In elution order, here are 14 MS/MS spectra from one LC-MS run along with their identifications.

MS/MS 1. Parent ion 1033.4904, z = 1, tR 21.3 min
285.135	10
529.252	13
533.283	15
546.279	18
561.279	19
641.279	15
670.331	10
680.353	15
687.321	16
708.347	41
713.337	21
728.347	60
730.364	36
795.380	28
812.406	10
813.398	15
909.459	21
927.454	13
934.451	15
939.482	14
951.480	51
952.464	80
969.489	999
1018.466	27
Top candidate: GVM(+15.99)PSHFSR (prob. 90%)
Chemical formula: C44H68N14O13S
Error: +2.0 ppm
Protein match: Small ribosomal subunit protein eS19 (RPS19, P39019)
Order not shown by the fragments: G1-M3, P4-S5, H6-R9
Ions assigned: 546.28 is y4, 730.36 is y6 +PS, 529.25 is y4-NH3, 713.34 is y6-NH3, 813.40 is y7-CH4SO, 561.28 is b6-CH4SO, 708.35 is b7-CH4SO, 795.38 is b8-CH4SO, 969.49 is precursor-CH4SO

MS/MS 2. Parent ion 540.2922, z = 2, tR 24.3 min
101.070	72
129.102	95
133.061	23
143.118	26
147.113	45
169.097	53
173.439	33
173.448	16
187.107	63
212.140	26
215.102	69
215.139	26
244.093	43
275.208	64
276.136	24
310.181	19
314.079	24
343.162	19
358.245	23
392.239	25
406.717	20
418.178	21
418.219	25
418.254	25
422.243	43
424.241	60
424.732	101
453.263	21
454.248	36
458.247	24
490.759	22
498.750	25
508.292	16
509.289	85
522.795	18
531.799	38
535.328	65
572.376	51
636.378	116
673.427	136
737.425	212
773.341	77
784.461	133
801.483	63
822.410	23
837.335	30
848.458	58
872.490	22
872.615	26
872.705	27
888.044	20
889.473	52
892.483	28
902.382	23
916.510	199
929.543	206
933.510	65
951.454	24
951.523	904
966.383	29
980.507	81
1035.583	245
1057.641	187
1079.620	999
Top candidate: VDQTTLM(+15.99)KK (prob. 99%)
Chemical formula: C45H82N12O16S
Error: +0.6 ppm
Protein match: Transformation/transcription domain-associated protein (TRRAP, Q9Y4A5)
Order not shown by the fragments: none
Ions assigned: 147.11 is y1 +K, 275.21 is y2 +K, 422.24 is y3 +M(+15.99), 535.33 is y4 +L, 636.38 is y5 +T, 737.43 is y6 +T, 980.51 is y8 +DQ, 490.76 is y8++, 215.10 is b2 +VD, 343.16 is b3 +Q, 129.10 is y1-H2O, 358.25 is y3-CH4SO, 572.38 is y5-CH4SO, 310.18 is y5-NH3++, 673.43 is y6-CH4SO, 801.48 is y7-CH4SO, 848.46 is y7-NH3, 424.24 is y7-H2O++, 424.73 is y7-NH3++, 916.51 is y8-CH4SO, 187.11 is a2, 508.29 is precursor-CH4SO++, 101.07 is Imm-Q

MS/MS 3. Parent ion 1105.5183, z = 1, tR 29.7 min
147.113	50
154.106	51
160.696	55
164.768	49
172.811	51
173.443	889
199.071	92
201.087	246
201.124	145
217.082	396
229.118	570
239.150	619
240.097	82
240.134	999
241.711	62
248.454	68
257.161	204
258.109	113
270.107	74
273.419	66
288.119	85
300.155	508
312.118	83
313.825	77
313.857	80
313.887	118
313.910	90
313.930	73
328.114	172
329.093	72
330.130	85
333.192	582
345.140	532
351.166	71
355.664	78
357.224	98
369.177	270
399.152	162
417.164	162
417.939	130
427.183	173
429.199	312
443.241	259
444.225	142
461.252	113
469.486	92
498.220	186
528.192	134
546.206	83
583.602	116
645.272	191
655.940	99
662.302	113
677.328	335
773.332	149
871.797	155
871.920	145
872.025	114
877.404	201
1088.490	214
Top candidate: VEAESEQKW (prob. 99%)
Chemical formula: C48H72N12O18
Error: +2.1 ppm
Protein match: Coatomer subunit beta' (COPB2, P35606)
Order not shown by the fragments: V1-E2, S5-E6, K8-W9
Ions assigned: 333.19 is y2 +KW, 461.25 is y3 +Q, 677.33 is y5 +SE, 877.40 is y7 +AE, 229.12 is b2 +VE, 300.16 is b3 +A, 429.20 is b4 +E, 645.27 is b6 +SE, 773.33 is b7 +Q, 443.24 is y3-H2O, 498.22 is b5-H2O, 201.12 is a2, 1088.49 is precursor-NH3, 270.11 is int. AES-H2O, 288.12 is int. AES, 312.12 is int. EAE-H2O, 330.13 is int. EAE, 345.14 is int. SEQ, 417.16 is int. EAES

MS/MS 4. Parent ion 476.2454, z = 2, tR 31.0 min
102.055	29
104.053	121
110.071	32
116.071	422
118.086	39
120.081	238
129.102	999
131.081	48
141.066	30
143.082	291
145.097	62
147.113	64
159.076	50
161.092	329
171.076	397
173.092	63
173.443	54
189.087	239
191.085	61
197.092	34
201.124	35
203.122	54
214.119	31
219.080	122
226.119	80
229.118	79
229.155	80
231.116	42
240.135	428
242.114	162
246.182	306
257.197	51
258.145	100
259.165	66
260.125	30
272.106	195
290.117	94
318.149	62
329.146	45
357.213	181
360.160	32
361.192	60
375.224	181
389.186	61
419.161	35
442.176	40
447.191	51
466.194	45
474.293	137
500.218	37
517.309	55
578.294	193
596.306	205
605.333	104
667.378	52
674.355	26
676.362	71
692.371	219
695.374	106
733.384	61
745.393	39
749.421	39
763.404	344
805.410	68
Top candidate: STASMVEKV (prob. 99%)
Chemical formula: C39H70N10O15S
Error: +2.1 ppm
Protein match: Heat shock protein 105 kDa (HSPH1, Q92598)
Order not shown by the fragments: S1-T2
Ions assigned: 118.09 is y1 +V, 246.18 is y2 +K, 375.22 is y3 +E, 474.29 is y4 +V, 605.33 is y5 +M, 692.37 is y6 +S, 763.40 is y7 +A, 189.09 is b2 +ST, 260.13 is b3 +A, 229.16 is y2-NH3, 357.21 is y3-H2O, 674.36 is y6-H2O, 745.39 is y7-H2O, 171.08 is b2-H2O, 242.11 is b3-H2O, 329.15 is b4-H2O, 161.09 is a2, 272.11 is int. ASM-H2O, 290.12 is int. ASM, 318.15 is int. SMV, 360.16 is int. MVE, 389.19 is int. ASMV, 447.19 is int. SMVE, 102.06 is Imm-E, 104.05 is Imm-M

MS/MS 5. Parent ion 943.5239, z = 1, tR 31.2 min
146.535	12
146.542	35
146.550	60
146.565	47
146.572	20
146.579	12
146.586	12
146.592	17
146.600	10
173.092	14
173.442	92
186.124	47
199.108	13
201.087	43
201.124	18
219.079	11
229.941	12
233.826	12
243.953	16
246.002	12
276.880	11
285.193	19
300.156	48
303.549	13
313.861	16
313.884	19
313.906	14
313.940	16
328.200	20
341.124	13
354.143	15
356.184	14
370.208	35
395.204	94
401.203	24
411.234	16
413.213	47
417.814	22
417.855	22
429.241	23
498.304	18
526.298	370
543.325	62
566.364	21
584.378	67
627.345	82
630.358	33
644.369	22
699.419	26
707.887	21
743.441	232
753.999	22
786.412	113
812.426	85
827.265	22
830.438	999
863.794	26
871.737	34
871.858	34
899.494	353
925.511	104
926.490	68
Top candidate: AEVTPTGRL (prob. 98%)
Chemical formula: C40H70N12O14
Error: +3.4 ppm
Protein match: Myomegalin (PDE4DIP, Q5VU43)
Order not shown by the fragments: A1-E2, P5-R8
Ions assigned: 543.33 is y5, 644.37 is y6 +T, 743.44 is y7 +V, 201.09 is b2 +AE, 300.16 is b3 +V, 401.20 is b4 +T, 812.43 is b8, 429.24 is y4-NH3, 526.30 is y5-NH3, 627.35 is y6-NH3, 173.09 is a2, 925.51 is precursor-H2O, 926.49 is precursor-NH3

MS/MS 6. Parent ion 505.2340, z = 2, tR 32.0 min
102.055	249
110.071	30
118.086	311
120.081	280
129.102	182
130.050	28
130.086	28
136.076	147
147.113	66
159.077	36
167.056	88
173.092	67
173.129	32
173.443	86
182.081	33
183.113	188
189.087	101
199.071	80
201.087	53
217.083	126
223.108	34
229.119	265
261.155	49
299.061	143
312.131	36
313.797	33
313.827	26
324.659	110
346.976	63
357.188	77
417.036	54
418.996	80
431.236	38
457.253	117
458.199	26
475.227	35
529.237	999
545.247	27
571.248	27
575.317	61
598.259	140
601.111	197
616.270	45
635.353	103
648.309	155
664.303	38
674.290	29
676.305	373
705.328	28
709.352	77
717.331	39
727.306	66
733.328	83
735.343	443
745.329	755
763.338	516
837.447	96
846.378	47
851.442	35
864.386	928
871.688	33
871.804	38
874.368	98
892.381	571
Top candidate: AERGDFSEV (prob. 99%)
Chemical formula: C42H64N12O17
Error: +2.2 ppm
Protein match: Protein adenylyltransferase SelO, mitochondrial (SELENOO, Q9BVL4)
Order not shown by the fragments: A1-E2, G4-D5
Ions assigned: 118.09 is y1 +V, 201.09 is b2 +AE, 357.19 is b3 +R, 529.24 is b5 +GD, 676.31 is b6 +F, 763.34 is b7 +S, 892.38 is b8 +E, 229.12 is y2-H2O, 745.33 is b7-H2O, 874.37 is b8-H2O, 173.09 is a2, 648.31 is a6, 735.34 is a7, 864.39 is a8, 189.09 is int. SE-CO, 199.07 is int. SE-H2O, 217.08 is int. SE, 458.20 is int. ERGD, 102.06 is Imm-E, 120.08 is Imm-F

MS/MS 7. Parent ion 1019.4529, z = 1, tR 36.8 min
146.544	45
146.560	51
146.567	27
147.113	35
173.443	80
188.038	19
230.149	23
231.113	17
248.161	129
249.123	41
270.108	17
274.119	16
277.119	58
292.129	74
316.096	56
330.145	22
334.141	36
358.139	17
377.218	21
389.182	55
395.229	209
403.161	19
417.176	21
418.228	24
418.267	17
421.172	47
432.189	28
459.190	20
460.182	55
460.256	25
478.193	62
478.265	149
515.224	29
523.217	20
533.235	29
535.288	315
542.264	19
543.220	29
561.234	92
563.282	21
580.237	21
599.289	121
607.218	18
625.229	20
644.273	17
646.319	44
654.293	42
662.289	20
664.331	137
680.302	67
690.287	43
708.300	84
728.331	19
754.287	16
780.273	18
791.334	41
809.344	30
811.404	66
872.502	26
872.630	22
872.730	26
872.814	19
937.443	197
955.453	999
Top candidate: SGFEGM(+15.99)FTK (prob. 99%)
Chemical formula: C45H66N10O15S
Error: +2.6 ppm
Protein match: E3 SUMO-protein ligase RanBP2 (RANBP2, P49792)
Order not shown by the fragments: S1-F3
Ions assigned: 147.11 is y1 +K, 248.16 is y2 +T, 395.23 is y3 +F, 542.26 is y4 +M(+15.99), 599.29 is y5 +G, 728.33 is y6 +E, 292.13 is b3 +SGF, 421.17 is b4 +E, 478.19 is b5 +G, 625.23 is b6 +M(+15.99), 230.15 is y2-H2O, 377.22 is y3-H2O, 478.27 is y4-CH4SO, 535.29 is y5-CH4SO, 664.33 is y6-CH4SO, 811.40 is y7-CH4SO, 403.16 is b4-H2O, 460.18 is b5-H2O, 561.23 is b6-CH4SO, 607.22 is b6-H2O, 708.30 is b7-CH4SO, 754.29 is b7-H2O, 809.34 is b8-CH4SO, 955.45 is precursor-CH4SO, 334.14 is int. GFE

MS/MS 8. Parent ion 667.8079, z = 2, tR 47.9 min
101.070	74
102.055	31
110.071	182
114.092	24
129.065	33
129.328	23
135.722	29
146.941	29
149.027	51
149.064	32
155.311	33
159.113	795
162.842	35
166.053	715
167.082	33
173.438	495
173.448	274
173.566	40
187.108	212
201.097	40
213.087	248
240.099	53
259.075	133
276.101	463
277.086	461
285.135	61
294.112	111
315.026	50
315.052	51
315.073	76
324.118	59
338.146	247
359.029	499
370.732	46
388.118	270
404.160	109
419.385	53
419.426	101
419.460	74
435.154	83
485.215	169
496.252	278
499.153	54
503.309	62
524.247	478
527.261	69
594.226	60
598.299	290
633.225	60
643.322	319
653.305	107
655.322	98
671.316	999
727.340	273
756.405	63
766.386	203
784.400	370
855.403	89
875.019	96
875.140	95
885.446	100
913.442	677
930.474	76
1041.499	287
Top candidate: SVAEHFLEQQM(+15.99) (prob. 98%)
Chemical formula: C57H87N15O20S
Error: +3.0 ppm
Protein match: T-complex protein 1 subunit gamma (CCT3, P49368)
Order not shown by the fragments: S1-V2, A3-H5
Ions assigned: 166.05 is y1 +M(+15.99), 294.11 is y2 +Q, 187.11 is b2 +SV, 524.25 is b5 +AEH, 671.32 is b6 +F, 784.40 is b7 +L, 913.44 is b8 +E, 1041.50 is b9 +Q, 276.10 is y2-H2O, 277.09 is y2-NH3, 404.16 is y3-H2O, 653.31 is b6-H2O, 766.39 is b7-H2O, 159.11 is a2, 496.25 is a5, 643.32 is a6, 756.41 is a7, 885.45 is a8, 285.14 is int. HF, 338.15 is int. AEH, 485.22 is int. AEHF, 527.26 is int. EHFL, 101.07 is Imm-Q, 102.06 is Imm-E, 110.07 is Imm-H

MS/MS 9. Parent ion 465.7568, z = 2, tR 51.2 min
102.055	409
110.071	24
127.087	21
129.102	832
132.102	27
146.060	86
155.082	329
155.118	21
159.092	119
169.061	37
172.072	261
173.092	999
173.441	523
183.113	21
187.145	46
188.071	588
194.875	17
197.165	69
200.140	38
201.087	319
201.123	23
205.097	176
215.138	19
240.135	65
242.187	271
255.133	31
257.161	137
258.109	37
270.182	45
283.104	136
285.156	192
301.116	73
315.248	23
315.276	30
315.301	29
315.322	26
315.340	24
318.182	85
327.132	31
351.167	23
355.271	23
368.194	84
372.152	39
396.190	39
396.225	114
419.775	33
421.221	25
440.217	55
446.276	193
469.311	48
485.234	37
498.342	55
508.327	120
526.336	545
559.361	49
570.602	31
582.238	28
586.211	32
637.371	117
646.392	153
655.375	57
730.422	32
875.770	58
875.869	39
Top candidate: AEGNIKIW (prob. 99%)
Chemical formula: C43H67N11O12
Error: +2.1 ppm
Protein match: DmX-like protein 1 (DMXL1, Q9Y485)
Order not shown by the fragments: A1-E2
Ions assigned: 205.10 is y1 +W, 318.18 is y2 +I, 446.28 is y3 +K, 559.36 is y4 +I, 730.42 is y6 +GN, 201.09 is b2 +AE, 258.11 is b3 +G, 372.15 is b4 +N, 485.23 is b5 +I, 173.09 is a2, 283.10 is int. EGN-H2O, 285.16 is int. GNI, 301.12 is int. EGN, 355.27 is int. IKI, 469.31 is int. NIKI, 102.06 is Imm-E, 159.09 is Imm-W

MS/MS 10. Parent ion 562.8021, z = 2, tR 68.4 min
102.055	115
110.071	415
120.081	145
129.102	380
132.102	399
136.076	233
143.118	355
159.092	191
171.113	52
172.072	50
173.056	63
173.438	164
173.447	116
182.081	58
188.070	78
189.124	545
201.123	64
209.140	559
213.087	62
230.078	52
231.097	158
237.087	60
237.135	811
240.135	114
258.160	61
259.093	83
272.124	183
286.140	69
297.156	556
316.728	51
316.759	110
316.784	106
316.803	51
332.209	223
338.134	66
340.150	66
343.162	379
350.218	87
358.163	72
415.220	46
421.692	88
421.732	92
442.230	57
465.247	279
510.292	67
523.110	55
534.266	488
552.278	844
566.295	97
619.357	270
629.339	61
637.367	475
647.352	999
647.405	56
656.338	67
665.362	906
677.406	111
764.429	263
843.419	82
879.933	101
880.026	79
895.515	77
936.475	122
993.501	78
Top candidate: HVIDSIVGDGI (prob. 99%)
Chemical formula: C49H81N13O17
Error: +2.1 ppm
Protein match: Serine protease FAM111A (FAM111A, Q96PZ2)
Order not shown by the fragments: H1-V2, G8-D9
Ions assigned: 132.10 is y1 +I, 189.12 is y2 +G, 237.14 is b2 +HV, 350.22 is b3 +I, 465.25 is b4 +D, 552.28 is b5 +S, 665.36 is b6 +I, 764.43 is b7 +V, 936.48 is b9 +GD, 993.50 is b10 +G, 171.11 is y2-H2O, 286.14 is y3-H2O, 343.16 is y4-H2O, 442.23 is y5-H2O, 332.21 is b3-H2O, 534.27 is b5-H2O, 647.35 is b6-H2O, 209.14 is a2, 637.37 is a6, 173.06 is int. GD, 201.12 is int. SI, 230.08 is int. GDG, 272.12 is int. VGD, 415.22 is int. VIDS, 110.07 is Imm-H

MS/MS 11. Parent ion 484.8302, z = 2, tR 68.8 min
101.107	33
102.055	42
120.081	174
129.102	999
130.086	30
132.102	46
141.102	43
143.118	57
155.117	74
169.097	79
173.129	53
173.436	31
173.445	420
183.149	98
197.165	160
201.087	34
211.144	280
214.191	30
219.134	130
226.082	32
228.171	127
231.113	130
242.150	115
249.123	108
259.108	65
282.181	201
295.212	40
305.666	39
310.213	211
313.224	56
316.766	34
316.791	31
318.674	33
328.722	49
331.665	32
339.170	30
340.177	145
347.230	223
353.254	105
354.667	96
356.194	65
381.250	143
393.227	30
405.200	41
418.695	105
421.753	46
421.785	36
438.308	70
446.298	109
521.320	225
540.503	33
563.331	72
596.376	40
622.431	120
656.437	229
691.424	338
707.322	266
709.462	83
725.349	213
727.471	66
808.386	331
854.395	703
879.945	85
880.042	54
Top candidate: KIAPLVKSL (prob. 90%)
Chemical formula: C46H85N11O11
Error: +2.9 ppm
Protein match: Acyl-CoA 6-desaturase (FADS2, O95864)
Order not shown by the fragments: K1-I2, P4-L5
Ions assigned: 132.10 is y1 +L, 219.13 is y2 +S, 347.23 is y3 +K, 446.30 is y4 +V, 656.44 is y6 +PL, 328.72 is y6++, 727.47 is y7 +A, 313.22 is b3 +KIA, 622.43 is b6 +PLV, 709.46 is y7-H2O, 295.21 is b3-H2O, 101.11 is a1, 214.19 is a2

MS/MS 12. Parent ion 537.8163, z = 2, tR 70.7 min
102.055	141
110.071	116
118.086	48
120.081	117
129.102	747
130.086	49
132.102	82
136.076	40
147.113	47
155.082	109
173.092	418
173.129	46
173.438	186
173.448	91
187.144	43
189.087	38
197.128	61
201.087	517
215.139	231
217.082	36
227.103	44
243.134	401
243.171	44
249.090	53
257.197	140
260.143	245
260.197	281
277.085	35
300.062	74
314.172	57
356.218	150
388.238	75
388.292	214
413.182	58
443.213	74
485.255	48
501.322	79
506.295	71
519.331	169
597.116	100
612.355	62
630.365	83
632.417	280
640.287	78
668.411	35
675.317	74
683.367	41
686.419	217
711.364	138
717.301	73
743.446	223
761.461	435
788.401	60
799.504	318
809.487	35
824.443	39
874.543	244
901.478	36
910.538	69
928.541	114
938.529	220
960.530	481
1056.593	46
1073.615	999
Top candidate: AEIEIMKKL (prob. 99%)
Chemical formula: C48H87N11O14S
Error: +2.4 ppm
Protein match: Insulin-like growth factor 2 mRNA-binding protein 2 (IGF2BP2, Q9Y6M1)
Order not shown by the fragments: A1-E2
Ions assigned: 132.10 is y1 +L, 260.20 is y2 +K, 388.29 is y3 +K, 519.33 is y4 +M, 632.42 is y5 +I, 761.46 is y6 +E, 874.54 is y7 +I, 201.09 is b2 +AE, 314.17 is b3 +I, 443.21 is b4 +E, 243.17 is y2-NH3, 501.32 is y4-H2O, 743.45 is y6-H2O, 173.09 is a2, 356.22 is int. IEI, 388.24 is int. MKK, 102.06 is Imm-E
Probable second peptide in the scan: M(+15.99)EIERILGV/2 at m/z 538.30, with 118.09 is y1, 277.09 is b2, 675.32 is b5, 686.42 is y6, 788.40 is b6, 799.50 is y7, 901.48 is b7, 928.54 is y8

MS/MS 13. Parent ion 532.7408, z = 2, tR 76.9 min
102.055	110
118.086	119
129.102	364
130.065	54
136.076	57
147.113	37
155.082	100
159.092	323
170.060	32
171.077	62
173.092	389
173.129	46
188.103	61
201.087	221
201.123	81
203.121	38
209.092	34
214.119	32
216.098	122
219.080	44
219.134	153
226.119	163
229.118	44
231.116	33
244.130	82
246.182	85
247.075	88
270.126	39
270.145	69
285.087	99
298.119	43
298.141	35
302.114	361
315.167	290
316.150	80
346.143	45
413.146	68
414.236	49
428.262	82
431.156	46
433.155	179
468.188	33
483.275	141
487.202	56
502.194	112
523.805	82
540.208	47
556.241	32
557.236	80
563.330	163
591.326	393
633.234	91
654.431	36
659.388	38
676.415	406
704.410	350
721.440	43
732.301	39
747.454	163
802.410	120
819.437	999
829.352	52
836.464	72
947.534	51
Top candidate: AEWDMVNTV (prob. 99%)
Chemical formula: C46H69N11O16S
Error: +2.4 ppm
Protein match: TBC1 domain family member 15 (TBC1D15, Q8TC07)
Order not shown by the fragments: A1-E2, W3-D4
Ions assigned: 118.09 is y1 +V, 219.13 is y2 +T, 201.09 is b2 +AE, 502.19 is b4 +WD, 633.23 is b5 +M, 732.30 is b6 +V, 201.12 is y2-H2O, 315.17 is y3-H2O, 316.15 is y3-NH3, 414.24 is y4-H2O, 173.09 is a2, 346.14 is int. DMV, 413.15 is int. EWD-H2O, 431.16 is int. EWD, 433.16 is int. WDM, 102.06 is Imm-E, 159.09 is Imm-W
Probable second peptide in the scan: RLASYLDKV/2 at m/z 532.81, with 246.18 is y2, 428.26 is b4, 591.33 is b5, 704.41 is b6, 819.44 is b7, 947.53 is b8

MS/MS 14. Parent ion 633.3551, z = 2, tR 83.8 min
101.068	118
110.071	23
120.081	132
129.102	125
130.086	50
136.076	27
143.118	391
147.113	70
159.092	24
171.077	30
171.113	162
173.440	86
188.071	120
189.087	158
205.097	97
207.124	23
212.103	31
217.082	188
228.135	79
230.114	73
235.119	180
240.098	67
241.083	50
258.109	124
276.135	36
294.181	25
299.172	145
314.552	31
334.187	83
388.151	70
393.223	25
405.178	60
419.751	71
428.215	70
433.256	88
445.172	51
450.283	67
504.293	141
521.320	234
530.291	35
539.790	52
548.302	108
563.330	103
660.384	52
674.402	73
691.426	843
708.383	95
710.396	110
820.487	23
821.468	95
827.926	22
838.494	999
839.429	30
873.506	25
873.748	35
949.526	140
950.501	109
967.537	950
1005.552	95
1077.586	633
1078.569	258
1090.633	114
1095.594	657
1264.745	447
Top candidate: AVQEFGLARFK (prob. 99%)
Chemical formula: C59H92N16O15
Error: +2.2 ppm
Protein match: PRELI domain-containing protein 1, mitochondrial (PRELID1, Q9Y255)
Order not shown by the fragments: A1-V2, G6-L7
Ions assigned: 147.11 is y1 +K, 294.18 is y2 +F, 450.28 is y3 +R, 521.32 is y4 +A, 691.43 is y6 +GL, 838.49 is y7 +F, 419.75 is y7++, 967.54 is y8 +E, 1095.59 is y9 +Q, 548.30 is y9++, 171.11 is b2 +AV, 299.17 is b3 +Q, 428.22 is b4 +E, 129.10 is y1-H2O, 130.09 is y1-NH3, 433.26 is y3-NH3, 504.29 is y4-NH3, 674.40 is y6-NH3, 821.47 is y7-NH3, 949.53 is y8-H2O, 1077.59 is y9-H2O, 1078.57 is y9-NH3, 539.79 is y9-NH3++, 143.12 is a2, 205.10 is int. FG, 228.14 is int. VQ, 230.11 is int. QE-CO, 240.10 is int. QE-H2O, 258.11 is int. QE, 405.18 is int. QEF, 120.08 is Imm-F

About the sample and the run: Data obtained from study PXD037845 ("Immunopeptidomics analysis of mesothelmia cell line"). The origin of the sample is Homo sapiens. HLA class I immunopeptidome of a patient-derived epithelioid mesothelioma cell line, explored to find candidate tumor antigens (cancer testis antigens, endogenous retrovirus-derived and modified peptides) for vaccines. HLA-I peptides were immunoprecipitated from one cell line and fractionated into 10 pooled RP-HPLC fractions, each analysed by LC-MS/MS. Cryomilled cells lysed in IGEPAL buffer; HLA-I complexes captured with W6/32 antibody, eluted with 10% acetic acid, RP-HPLC fractionated into 48 fractions concatenated to 10; nanoLC C18 Orbitrap Fusion DDA, HCD, no enzyme. The workflow contained no protease digestion step. The instrument in this experiment was Orbitrap Fusion.